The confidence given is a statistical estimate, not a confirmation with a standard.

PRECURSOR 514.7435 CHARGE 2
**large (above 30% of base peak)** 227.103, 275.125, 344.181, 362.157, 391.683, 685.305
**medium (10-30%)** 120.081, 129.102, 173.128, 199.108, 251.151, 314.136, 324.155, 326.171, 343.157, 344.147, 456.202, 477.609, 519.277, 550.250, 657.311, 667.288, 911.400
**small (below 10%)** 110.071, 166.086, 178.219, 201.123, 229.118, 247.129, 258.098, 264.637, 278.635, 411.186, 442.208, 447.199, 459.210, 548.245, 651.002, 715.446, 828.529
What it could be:
1. HHSPPEPEV - 0.99
Error: +0.1 ppm | Matched intensity: 75% | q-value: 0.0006 | Protein match: Interleukin-10 receptor subunit alpha (IL10RA, Q13651) | Location: 424-432 | Neutral mass: 1027.472 Da
Labelled peaks: 685.31 [b6], 344.18 [y3], 227.10 [int. PE], 275.13 [b2], 362.16 [b3], 391.68 [b7^2], 199.11 [int. PE-28], 911.40 [b8], 344.15 [b3-18], 324.16 [int. PPE], 456.20 [b8^2], 343.16 [b6^2], 326.17 [y3-18], 657.31 [a6], 550.25 [int. PPEPE], 229.12 [y2-18], 247.13 [y2], 411.19 [int. SPPE], 459.21 [b4], 278.64 [b5^2], 110.07 [immonium H], 447.20 [b8-18^2]

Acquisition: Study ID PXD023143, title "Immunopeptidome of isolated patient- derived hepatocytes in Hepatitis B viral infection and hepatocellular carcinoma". Source species: Homo sapiens. Conditions of this sample: extract: HLA-I bound peptides (immunoprecipitation). The peptides went into the measurement without being digested by a protease. Spectra were acquired by HCD fragmentation; the instrument was Orbitrap Fusion Lumos.